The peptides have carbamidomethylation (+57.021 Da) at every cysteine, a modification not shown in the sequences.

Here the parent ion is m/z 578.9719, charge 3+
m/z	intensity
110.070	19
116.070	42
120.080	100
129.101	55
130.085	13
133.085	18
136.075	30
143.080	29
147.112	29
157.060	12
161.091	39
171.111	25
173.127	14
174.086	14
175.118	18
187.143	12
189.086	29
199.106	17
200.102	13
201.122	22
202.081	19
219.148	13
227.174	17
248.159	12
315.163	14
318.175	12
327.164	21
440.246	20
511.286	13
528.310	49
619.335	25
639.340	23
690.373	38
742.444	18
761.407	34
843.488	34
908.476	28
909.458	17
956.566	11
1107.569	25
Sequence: STPTGAIAQFAAGGKETK
ID confidence: 0.90
PTMs: none; Formula: C75H123N21O26; Monoisotopic mass: 1733.8948 Da; Bond coverage: 8 of 17; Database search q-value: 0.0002; Order not fixed by the main ion series: S1-T2, P3-I7, A8-Q9, G13-E16
Ions assigned: {"147.11": "y1", "248.16": "y2", "619.34": "y6", "690.37": "y7", "761.41": "y8", "908.48": "y9", "1107.57": "y11", "189.09": "b2", "129.10": "y1-H2O", "130.09": "y1-NH3", "116.07": "y2-NH3^2+", "161.09": "a2", "143.08": "int AA", "171.11": "int TP-CO", "199.11": "int TP", "200.10": "int AQ", "315.16": "int GKE", "327.16": "int PTGA", "440.25": "int PTGAI", "511.29": "int PTGAIA", "120.08": "immonium F"}

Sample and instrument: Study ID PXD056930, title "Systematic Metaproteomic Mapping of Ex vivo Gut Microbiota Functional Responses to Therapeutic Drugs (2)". Experimental condition: organism: human gut metagenome; material: feces (ex vivo cultured gut microbiota). Proteolytic enzyme: trypsin. For these measurements the instrument was Orbitrap Exploris 480 and fragmentation was done by HCD.